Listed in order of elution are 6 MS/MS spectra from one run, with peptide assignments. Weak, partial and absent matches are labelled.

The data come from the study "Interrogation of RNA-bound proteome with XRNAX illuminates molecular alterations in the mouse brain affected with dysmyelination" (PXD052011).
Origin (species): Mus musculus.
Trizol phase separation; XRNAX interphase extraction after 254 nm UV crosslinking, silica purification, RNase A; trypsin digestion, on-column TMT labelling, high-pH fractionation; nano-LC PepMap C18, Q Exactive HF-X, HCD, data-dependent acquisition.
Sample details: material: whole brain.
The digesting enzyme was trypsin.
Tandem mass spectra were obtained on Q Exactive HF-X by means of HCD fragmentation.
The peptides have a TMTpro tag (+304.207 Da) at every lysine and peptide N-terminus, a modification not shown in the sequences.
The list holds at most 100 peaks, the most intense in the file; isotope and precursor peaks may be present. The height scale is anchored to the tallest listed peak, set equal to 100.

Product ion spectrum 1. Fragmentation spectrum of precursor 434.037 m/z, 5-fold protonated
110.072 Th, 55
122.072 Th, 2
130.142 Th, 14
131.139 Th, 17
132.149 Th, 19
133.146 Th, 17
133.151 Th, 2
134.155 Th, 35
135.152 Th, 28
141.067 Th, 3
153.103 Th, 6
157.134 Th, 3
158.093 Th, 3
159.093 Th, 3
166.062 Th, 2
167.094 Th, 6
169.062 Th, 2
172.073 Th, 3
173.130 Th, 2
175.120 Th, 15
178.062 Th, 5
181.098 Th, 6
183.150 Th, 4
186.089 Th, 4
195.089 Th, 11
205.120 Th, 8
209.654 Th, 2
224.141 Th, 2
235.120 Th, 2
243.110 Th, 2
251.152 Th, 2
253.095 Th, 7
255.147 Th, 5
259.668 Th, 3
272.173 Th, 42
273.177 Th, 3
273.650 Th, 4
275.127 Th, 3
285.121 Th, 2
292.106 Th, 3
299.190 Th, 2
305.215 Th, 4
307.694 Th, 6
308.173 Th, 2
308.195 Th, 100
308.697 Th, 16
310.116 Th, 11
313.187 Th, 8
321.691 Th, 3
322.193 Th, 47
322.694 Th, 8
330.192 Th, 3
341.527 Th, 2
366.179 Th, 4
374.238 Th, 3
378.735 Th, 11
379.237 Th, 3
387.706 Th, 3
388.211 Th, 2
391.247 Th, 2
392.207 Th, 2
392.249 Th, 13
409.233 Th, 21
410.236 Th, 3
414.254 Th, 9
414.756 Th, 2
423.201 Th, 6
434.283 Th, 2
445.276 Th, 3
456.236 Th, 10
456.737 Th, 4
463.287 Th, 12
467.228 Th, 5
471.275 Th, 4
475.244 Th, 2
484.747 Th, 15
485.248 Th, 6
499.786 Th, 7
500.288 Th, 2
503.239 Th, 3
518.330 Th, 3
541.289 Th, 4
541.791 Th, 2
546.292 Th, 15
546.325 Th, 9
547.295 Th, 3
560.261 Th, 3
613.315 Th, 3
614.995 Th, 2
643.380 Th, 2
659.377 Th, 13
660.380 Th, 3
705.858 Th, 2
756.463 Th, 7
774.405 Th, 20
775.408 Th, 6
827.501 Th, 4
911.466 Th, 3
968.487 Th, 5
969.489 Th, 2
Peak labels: none made
Proposed sequence: unknown

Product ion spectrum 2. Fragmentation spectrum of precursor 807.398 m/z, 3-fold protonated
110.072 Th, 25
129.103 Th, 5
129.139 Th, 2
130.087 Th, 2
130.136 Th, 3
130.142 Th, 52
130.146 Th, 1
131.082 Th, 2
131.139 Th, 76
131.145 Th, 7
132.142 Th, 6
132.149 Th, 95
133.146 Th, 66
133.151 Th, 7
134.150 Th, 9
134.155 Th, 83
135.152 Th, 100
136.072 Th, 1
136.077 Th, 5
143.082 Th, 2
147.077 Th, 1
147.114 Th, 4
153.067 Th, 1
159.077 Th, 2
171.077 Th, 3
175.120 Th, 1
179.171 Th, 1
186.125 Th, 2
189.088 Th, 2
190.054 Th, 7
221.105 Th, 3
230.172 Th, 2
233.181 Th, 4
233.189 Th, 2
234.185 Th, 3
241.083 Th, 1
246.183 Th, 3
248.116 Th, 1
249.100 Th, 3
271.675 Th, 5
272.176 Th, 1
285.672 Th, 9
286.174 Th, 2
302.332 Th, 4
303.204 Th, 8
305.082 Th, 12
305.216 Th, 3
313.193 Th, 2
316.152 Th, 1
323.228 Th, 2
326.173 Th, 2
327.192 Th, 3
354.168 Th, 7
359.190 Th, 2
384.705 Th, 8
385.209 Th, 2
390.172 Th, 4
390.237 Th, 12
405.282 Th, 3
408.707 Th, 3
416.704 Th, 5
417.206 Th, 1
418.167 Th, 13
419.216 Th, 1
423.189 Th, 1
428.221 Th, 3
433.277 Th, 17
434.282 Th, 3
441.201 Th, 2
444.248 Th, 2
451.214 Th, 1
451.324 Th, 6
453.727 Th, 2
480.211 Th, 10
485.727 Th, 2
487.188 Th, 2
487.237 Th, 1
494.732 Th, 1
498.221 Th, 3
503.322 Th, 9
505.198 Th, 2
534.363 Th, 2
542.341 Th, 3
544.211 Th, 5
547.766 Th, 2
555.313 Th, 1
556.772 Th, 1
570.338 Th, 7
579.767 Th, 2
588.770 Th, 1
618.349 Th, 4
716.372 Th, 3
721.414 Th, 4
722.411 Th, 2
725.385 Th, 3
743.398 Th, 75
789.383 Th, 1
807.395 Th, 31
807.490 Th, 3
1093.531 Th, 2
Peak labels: none made
Proposed sequence: not identified

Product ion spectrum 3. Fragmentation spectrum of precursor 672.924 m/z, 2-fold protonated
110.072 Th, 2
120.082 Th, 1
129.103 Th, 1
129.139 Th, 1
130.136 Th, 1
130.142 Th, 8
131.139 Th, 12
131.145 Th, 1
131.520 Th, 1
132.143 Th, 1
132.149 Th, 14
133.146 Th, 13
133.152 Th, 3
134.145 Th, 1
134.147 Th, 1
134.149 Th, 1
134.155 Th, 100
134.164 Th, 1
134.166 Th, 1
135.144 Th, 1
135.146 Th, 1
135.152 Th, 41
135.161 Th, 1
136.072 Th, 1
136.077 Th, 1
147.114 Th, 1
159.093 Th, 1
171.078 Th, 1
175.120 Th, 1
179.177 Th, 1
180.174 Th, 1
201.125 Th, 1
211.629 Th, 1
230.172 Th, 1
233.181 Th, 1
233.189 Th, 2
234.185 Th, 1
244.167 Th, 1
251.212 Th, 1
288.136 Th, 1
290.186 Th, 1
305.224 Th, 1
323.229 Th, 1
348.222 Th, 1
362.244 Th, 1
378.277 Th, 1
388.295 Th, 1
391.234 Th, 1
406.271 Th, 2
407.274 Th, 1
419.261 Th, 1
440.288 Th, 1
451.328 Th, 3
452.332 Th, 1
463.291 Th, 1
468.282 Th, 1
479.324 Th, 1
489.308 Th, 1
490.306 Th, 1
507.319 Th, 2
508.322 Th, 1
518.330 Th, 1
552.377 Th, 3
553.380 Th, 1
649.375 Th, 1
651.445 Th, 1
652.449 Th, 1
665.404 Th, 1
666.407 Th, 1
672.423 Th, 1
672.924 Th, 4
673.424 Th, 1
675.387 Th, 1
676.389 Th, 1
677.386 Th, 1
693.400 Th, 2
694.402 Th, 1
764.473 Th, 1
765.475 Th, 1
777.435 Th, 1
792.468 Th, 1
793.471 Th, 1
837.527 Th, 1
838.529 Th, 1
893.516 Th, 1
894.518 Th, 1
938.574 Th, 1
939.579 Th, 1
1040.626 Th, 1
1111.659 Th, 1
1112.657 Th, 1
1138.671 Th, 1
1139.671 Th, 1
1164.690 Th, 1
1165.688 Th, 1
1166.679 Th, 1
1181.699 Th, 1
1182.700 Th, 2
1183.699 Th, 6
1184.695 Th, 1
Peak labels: none made
Proposed sequence: no reliable match

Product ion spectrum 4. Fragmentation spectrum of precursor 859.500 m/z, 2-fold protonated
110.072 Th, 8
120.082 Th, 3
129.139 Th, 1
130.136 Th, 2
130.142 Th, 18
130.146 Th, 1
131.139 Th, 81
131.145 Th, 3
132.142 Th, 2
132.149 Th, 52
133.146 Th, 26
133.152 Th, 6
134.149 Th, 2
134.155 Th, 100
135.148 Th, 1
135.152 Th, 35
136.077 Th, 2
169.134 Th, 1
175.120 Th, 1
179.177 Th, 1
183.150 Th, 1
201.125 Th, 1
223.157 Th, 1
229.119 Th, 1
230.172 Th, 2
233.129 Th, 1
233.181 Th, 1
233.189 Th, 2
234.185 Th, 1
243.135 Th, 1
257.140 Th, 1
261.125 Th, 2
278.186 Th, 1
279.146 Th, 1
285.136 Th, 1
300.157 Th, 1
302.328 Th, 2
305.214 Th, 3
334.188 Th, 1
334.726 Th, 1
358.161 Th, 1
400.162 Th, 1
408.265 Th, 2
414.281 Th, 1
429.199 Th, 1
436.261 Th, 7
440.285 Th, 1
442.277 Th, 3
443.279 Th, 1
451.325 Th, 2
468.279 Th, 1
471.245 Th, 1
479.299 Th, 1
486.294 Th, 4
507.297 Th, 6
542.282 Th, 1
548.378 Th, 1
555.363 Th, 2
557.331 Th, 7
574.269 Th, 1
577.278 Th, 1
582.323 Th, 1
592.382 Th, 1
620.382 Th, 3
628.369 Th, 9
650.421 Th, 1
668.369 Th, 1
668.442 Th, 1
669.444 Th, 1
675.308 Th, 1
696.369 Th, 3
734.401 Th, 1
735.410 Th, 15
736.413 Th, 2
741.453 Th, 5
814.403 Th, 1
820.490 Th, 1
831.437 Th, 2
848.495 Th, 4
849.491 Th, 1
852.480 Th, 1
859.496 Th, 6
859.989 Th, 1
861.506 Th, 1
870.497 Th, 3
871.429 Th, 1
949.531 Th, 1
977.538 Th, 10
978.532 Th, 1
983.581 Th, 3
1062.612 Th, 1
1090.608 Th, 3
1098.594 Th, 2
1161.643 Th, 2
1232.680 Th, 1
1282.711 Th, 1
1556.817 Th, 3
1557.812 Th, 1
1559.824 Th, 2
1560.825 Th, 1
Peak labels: 129.14 [reporter ion], 130.14 [reporter ion], 130.14 [reporter ion], 130.15 [reporter ion], 131.14 [reporter ion], 131.15 [reporter ion], 132.14 [reporter ion], 132.15 [reporter ion], 133.15 [reporter ion], 133.15 [reporter ion], 134.15 [reporter ion], 134.16 [reporter ion], 135.15 [reporter ion], 135.15 [reporter ion], 175.12 [y1], 300.16 [int AID], 305.21 [whole tag], 408.27 [a1], 436.26 [b1], 442.28 [y4-H2O], 443.28 [y4-H2O 13C], 479.30 [a2], 507.30 [b2], 557.33 [y5], 592.38 [a3], 620.38 [b3], 735.41 [b4], 736.41 [b4 13C], 859.50 [parent 2+], 983.58 [y9], 1098.59 [y10], 1161.64 [b8], 1282.71 [y12]
Proposed sequence: MAIDRRGGPTIAR [very low]

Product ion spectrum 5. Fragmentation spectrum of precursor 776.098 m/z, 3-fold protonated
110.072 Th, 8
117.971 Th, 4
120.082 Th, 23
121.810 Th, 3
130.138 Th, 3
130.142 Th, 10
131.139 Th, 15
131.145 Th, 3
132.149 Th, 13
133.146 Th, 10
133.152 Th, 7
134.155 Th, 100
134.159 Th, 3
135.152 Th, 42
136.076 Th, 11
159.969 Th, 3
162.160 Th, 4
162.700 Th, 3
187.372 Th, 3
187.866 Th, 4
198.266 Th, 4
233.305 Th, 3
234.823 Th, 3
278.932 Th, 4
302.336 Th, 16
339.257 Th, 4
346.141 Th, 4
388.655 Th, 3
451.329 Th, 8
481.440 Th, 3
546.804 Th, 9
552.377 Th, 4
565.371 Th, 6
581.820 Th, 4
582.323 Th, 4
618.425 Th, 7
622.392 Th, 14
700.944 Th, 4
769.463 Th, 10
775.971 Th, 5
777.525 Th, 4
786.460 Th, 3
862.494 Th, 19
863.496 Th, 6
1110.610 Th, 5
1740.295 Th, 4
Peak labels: 120.08 [imm. F], 130.14 [reporter ion], 130.14 [reporter ion], 131.14 [reporter ion], 131.15 [reporter ion], 132.15 [reporter ion], 133.15 [reporter ion], 133.15 [reporter ion], 134.16 [reporter ion], 134.16 [reporter ion], 135.15 [reporter ion], 136.08 [imm. Y], 451.33 [y1], 565.37 [y2], 618.43 [b3], 622.39 [y3], 769.46 [y4], 862.49 [b5], 863.50 [b5 13C], 1110.61 [b7]
Proposed sequence: LSIEDFTAYGGVFGNK [fairly high]
Taxon: Mus musculus
Residues whose order the peaks leave open: L1-I3, E4-D5, F6-T7, A8-V12

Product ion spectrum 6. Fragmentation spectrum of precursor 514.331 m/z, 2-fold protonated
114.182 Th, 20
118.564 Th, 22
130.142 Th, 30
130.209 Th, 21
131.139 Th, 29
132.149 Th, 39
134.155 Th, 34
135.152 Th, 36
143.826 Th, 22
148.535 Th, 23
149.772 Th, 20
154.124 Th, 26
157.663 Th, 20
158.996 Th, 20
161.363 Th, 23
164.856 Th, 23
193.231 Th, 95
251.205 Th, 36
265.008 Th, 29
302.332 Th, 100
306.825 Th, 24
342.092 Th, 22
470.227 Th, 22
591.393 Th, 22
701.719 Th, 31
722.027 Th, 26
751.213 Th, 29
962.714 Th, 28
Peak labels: none made
Proposed sequence: unidentified